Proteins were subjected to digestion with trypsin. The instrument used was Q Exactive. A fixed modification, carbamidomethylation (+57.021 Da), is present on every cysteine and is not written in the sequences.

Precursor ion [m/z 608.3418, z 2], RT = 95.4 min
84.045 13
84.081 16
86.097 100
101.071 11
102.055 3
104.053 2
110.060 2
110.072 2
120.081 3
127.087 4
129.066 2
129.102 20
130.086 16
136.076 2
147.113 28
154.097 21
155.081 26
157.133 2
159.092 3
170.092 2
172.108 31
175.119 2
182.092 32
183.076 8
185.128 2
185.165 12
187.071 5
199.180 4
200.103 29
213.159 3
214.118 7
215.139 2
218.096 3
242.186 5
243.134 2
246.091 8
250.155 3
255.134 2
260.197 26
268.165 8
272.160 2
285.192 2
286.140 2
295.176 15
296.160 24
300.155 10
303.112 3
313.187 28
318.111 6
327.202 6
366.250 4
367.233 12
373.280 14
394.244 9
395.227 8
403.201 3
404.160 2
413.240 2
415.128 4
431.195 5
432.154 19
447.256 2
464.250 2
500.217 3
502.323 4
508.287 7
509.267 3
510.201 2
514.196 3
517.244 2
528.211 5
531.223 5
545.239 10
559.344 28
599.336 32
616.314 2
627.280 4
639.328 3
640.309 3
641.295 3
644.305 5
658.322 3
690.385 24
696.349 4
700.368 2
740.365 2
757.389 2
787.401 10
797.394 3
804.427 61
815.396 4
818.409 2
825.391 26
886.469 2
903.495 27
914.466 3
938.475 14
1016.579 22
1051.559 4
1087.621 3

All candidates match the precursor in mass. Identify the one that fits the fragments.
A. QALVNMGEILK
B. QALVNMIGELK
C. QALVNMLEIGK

Option A.

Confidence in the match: confident
Annotation: E-H2O immonium (84.045) | K-NH3 immonium (84.081) | L/I immonium (86.097) | a1 (101.071) | E immonium (102.055) | M immonium (104.053) | y1-H2O (129.102) | y1-NH3 (130.086) | y1 (147.113) | int AL-CO (157.133) | a2 (172.108) | b2-H2O (182.092) | b2-NH3 (183.076) | int AL (185.128) | int LV-CO (185.165) | int GE (187.071) | b2 (200.103) | int LV (213.159) | int VN (214.118) | int EI-CO (215.139) | int NM-CO (218.096) | y2-H2O (242.186) | int EI (243.134) | int NM (246.091) | y2 (260.197) | a3 (285.192) | b3-H2O (295.176) | b3-NH3 (296.160) | int GEI (300.155) | int NMG (303.112) | b3 (313.187) | int MGE (318.111) | int LVN (327.202) | y3 (373.280) | b4-H2O (394.244) | b4-NH3 (395.227) | int GEIL (413.240) | int MGEI (431.195) | int NMGE (432.154) | y4 (502.323) | b5-H2O (508.287) | b5-NH3 (509.267) | y5 (559.344) | prec-H2O(2+) (599.336) | b6-H2O (639.328) | b6-NH3 (640.309) | y6 (690.385) | b7-H2O (696.349) | y7-NH3 (787.401) | y7 (804.427) | b8-H2O (825.391) | y8-NH3 (886.469) | y8 (903.495) | b9-H2O (938.475) | y9 (1016.579) | b10-H2O (1051.559) | y10 (1087.621)